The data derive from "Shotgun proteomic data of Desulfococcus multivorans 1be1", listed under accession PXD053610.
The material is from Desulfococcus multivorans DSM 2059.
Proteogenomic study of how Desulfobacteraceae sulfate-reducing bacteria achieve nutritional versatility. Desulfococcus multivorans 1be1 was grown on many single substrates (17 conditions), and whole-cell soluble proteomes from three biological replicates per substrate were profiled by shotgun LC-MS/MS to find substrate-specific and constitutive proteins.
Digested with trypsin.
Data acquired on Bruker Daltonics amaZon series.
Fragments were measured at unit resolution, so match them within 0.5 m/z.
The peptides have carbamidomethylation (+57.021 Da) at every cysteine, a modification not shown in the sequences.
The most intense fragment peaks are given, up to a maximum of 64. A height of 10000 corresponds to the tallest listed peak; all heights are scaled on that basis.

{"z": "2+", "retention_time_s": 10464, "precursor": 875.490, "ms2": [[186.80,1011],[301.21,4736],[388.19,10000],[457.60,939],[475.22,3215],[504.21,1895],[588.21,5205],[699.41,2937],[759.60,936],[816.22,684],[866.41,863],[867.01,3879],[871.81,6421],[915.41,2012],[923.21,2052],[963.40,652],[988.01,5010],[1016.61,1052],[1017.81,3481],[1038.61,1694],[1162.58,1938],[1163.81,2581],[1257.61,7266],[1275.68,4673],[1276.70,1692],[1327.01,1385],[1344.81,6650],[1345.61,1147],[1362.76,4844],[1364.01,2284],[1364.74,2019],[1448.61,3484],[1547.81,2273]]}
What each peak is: y4 388.19 | y5 475.22 | y6 588.21 | y9 915.41 | y10 1016.61 | y15 1547.81 | b11 1162.58 | b12 1275.68 | b13 1362.76 | b5-H2O 504.21 | b12-H2O 1257.61 | p-H2O^2 866.41 | b12 13C 1276.70
Rank 1: TTFGDLVTDLVISPSGK
Confidence: 90%
Theoretical neutral mass: 1748.9196 Da; Intensity explained: 47%; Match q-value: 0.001; Order not fixed by the main ion series: F3-V7, D9-V11, P14-K17